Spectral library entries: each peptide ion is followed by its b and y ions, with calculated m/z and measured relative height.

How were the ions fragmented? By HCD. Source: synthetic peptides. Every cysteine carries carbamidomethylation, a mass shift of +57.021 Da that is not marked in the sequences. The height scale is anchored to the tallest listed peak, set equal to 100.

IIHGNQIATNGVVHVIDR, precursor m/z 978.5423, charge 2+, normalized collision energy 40
<pre>
175.119; 100.0 [y1]
290.146; 12.8 [y2]
364.234; 58.3 [b3]
403.230; 14.4 [y3]
502.298; 18.3 [y4]
535.299; 13.1 [b5]
639.357; 37.6 [y5]
663.357; 24.5 [b6]
738.426; 17.6 [y6]
891.487; 11.1 [b17^2+]
894.516; 23.3 [y8]
1008.559; 17.1 [y9]
1109.606; 29.7 [y10]
1119.591; 9.1 [b11]
1180.643; 73.7 [y11]
1293.727; 29.8 [y12]
1421.786; 13.1 [y13]
1535.829; 10.8 [y14]
1592.850; 30.8 [y15]
</pre>

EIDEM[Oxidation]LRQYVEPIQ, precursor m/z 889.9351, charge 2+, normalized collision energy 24
<pre>
147.076; 27.9 [y1]
243.134; 1.1 [b2]
260.160; 8.1 [y2]
357.213; 100.0 [y3]
358.161; 0.6 [b3]
486.256; 19.0 [y4]
516.245; 0.4 [b8^2+]
585.324; 2.0 [y5]
597.777; 3.1 [b9^2+]
634.239; 1.1 [b5]
647.311; 4.4 [b10^2+]
711.832; 8.7 [b11^2+]
747.323; 1.1 [b6]
748.388; 1.3 [y6]
760.359; 11.4 [b12^2+]
768.872; 0.5 [y12^2+]
816.901; 4.4 [b13^2+]
876.446; 1.0 [y7]
903.424; 2.7 [b7]
1031.483; 3.4 [b8]
1032.547; 2.8 [y8]
1145.631; 0.8 [y9]
1194.546; 5.3 [b9]
1292.667; 0.7 [y10]
1293.614; 26.0 [b10]
1422.657; 73.8 [b11]
1519.710; 0.3 [b12]
1536.736; 1.1 [y12]
1632.794; 8.4 [b13]
</pre>

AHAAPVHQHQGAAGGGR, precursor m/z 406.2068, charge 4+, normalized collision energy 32
<pre>
209.103; 64.1 [b2]
280.140; 26.3 [b3]
289.162; 25.0 [y3]
346.183; 100.0 [y4]
351.178; 30.0 [b4]
359.849; 14.7 [b10^3+]
378.857; 40.2 [b11^3+]
406.712; 11.9 [b8^2+]
417.220; 75.1 [y5]
475.241; 12.7 [b9^2+]
488.258; 13.1 [y6]
538.261; 11.4 [y11^2+]
545.279; 38.2 [y7]
567.781; 11.1 [b11^2+]
603.300; 9.9 [b12^2+]
673.338; 11.9 [y8]
</pre>

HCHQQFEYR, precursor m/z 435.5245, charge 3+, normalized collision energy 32
<pre>
175.119; 40.9 [y1]
218.082; 24.7 [b3^2+]
282.111; 53.1 [b4^2+]
298.097; 64.8 [b2]
338.182; 66.1 [y2]
346.140; 33.8 [b5^2+]
419.674; 3.5 [b6^2+]
435.156; 23.7 [b3]
435.709; 1.8 [y6^2+]
467.225; 61.1 [y3]
504.238; 7.2 [y7^2+]
563.214; 19.3 [b4]
584.254; 6.2 [y8^2+]
614.293; 100.0 [y4]
691.273; 5.2 [b5]
742.352; 33.7 [y5]
870.410; 13.4 [y6]
</pre>

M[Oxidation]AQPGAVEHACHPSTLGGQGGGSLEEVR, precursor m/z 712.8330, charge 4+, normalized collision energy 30
<pre>
175.119; 11.0 [y1]
219.080; 27.3 [b2]
274.187; 15.8 [y2]
323.182; 2.7 [y5^2+]
347.138; 65.1 [b3]
403.230; 18.1 [y3]
497.215; 2.1 [b14^3+]
532.273; 44.9 [y4]
572.250; 3.5 [b6]
645.357; 27.6 [y5]
653.277; 9.0 [b12^2+]
732.389; 18.3 [y6]
772.389; 16.8 [y16^2+]
789.410; 28.8 [y7]
795.843; 2.6 [b15^2+]
800.361; 29.4 [b8]
834.731; 37.5 [y25^3+]
846.432; 35.9 [y8]
877.417; 8.1 [y26^3+]
880.896; 3.9 [b17^2+]
903.453; 100.0 [y9]
909.406; 13.4 [b18^2+]
920.934; 2.9 [y18^2+]
956.453; 3.0 [y19^2+]
973.436; 5.9 [b19^2+]
1001.947; 2.4 [b20^2+]
1031.512; 3.5 [y10]
1088.533; 9.8 [y11]
1089.503; 2.9 [y21^2+]
1145.555; 18.6 [y12]
1359.686; 2.4 [y14]
</pre>